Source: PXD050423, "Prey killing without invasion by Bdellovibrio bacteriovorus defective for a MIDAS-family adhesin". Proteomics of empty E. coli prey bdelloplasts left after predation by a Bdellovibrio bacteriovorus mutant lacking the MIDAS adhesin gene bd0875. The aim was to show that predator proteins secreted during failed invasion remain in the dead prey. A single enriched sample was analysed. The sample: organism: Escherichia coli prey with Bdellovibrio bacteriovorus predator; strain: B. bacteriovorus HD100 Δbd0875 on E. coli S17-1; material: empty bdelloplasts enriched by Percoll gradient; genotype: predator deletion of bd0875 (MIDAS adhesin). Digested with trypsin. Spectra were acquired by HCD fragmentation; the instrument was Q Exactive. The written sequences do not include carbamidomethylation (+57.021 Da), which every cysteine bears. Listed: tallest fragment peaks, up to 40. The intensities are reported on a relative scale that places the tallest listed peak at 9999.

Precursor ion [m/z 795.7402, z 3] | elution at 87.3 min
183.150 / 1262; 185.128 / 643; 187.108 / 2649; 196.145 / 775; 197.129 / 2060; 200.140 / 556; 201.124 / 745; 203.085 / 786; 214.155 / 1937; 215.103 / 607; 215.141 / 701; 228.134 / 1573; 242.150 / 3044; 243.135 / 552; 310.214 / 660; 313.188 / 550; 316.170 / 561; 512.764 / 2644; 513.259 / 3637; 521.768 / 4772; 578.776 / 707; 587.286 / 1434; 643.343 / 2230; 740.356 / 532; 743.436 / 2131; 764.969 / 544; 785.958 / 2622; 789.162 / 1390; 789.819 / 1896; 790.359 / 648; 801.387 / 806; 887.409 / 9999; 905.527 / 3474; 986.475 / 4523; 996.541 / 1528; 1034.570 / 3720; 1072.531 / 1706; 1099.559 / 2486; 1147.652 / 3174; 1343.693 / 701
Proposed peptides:
- QLINTVHVDMLIVPLRDEEE, carrying a sodium ion in place of a proton (+21.982 Da) at an undetermined site (0.40)
Neutral mass: 2384.199 Da
Identified fragments: y6 at 790.36, y7 at 887.41, y8 at 986.48, y9 at 1099.56, y11 at 1343.69, y18^2 at 1072.53, b2 at 242.15, b8 at 905.53, b9^2 at 521.77, b10^2 at 587.29, b9-H2O^2 at 512.76, b9-NH3^2 at 513.26, b10-NH3^2 at 578.78, a2 at 214.16, internal VP at 197.13, internal IN-CO at 200.14, internal TV at 201.12, internal IN at 228.13, internal IVP at 310.21, internal PLRDEE at 740.36